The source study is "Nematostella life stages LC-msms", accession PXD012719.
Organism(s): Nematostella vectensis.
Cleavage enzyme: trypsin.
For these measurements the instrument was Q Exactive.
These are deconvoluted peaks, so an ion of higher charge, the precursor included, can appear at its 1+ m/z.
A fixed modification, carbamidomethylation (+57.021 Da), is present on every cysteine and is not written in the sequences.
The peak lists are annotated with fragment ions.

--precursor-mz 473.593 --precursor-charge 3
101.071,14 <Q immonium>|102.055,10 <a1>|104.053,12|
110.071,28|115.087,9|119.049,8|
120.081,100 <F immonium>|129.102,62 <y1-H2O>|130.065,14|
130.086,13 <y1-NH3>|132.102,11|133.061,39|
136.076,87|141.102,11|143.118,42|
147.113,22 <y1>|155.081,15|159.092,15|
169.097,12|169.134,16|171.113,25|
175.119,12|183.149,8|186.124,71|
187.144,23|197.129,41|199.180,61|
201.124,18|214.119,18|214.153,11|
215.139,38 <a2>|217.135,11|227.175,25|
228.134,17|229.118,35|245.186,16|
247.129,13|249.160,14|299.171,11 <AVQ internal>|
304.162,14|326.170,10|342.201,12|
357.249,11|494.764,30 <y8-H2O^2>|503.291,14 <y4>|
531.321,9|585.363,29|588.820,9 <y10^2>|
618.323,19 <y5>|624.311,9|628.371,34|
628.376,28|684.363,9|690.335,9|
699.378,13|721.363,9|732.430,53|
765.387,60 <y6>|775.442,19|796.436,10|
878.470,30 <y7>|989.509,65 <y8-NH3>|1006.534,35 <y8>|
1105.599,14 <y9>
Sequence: ELAVQIFDEARK
Assignment confidence: 99%
Alternatives: -
Molecular formula: C63H103N17O20
Calculated mass: 1417.7565 Da
Cleavages seen: 8 of 11
Precursor neutral mass: 1417.757 Da